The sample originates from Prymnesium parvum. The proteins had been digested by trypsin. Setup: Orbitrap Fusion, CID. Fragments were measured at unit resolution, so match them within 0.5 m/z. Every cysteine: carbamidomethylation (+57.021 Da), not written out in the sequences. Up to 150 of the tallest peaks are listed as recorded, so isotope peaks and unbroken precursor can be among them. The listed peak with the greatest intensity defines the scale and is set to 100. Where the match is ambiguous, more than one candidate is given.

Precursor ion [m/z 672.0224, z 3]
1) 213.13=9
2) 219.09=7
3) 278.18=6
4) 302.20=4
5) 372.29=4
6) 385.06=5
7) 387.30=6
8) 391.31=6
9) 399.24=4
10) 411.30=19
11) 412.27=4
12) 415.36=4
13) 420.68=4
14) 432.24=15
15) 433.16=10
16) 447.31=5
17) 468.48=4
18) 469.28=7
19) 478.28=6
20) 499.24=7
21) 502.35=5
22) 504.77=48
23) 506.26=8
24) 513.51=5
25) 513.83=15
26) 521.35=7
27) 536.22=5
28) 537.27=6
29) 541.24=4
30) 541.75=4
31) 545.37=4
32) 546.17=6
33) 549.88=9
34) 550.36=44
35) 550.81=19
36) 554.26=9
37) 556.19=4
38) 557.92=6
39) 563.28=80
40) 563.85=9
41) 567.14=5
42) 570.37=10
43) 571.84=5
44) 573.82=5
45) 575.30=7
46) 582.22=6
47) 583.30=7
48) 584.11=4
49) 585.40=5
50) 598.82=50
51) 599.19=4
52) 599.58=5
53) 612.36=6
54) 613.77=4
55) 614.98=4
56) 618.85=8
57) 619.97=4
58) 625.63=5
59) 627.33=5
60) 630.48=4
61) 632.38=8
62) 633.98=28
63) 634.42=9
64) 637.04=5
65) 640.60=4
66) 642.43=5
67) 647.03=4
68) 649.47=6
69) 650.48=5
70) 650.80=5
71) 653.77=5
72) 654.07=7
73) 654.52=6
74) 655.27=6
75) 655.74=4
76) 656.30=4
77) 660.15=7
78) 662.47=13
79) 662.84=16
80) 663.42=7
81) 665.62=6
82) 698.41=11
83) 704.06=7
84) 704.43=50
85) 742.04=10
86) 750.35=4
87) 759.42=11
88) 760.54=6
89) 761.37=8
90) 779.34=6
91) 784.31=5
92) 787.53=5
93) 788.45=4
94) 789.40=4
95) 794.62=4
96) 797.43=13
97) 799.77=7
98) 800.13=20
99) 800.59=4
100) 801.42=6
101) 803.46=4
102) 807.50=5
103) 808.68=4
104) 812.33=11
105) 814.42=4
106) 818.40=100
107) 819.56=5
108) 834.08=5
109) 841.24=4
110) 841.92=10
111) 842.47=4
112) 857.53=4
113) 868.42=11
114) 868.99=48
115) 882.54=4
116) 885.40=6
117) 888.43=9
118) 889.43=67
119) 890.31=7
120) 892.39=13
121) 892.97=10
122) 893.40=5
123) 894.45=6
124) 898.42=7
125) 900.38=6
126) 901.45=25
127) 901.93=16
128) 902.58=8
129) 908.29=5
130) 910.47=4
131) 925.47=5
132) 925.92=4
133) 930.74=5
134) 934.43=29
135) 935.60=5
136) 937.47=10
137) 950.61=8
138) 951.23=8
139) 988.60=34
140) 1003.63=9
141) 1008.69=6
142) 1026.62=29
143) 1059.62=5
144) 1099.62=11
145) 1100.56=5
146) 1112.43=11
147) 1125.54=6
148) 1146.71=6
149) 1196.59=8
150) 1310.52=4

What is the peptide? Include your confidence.
IVAGGTAGAVASAVANPTDLMK - almost certain

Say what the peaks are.
213.13: b(2); 278.18: y(2); 391.31: y(3); 499.24: b(6); 504.77: b(13)-H2O²⁺; 506.26: y(4); 513.83: b(13)²⁺; 563.28: b(14)²⁺; 570.37: b(7); 573.82: y(11)²⁺; 598.82: b(15)²⁺; 627.33: b(8); 698.41: b(9); 704.43: y(6); 797.43: b(10); 800.13: y(17)-H2O²⁺; 812.33: b(19)²⁺; 818.40: y(7); 819.56: y(7) iso1; 868.42: b(11); 868.99: b(20)²⁺; 889.43: y(8); 890.31: y(8) iso1; 901.45: y(20)²⁺; 934.43: b(21)²⁺; 951.23: y(21)²⁺; 988.60: y(9); 1026.62: b(13); 1059.62: y(10)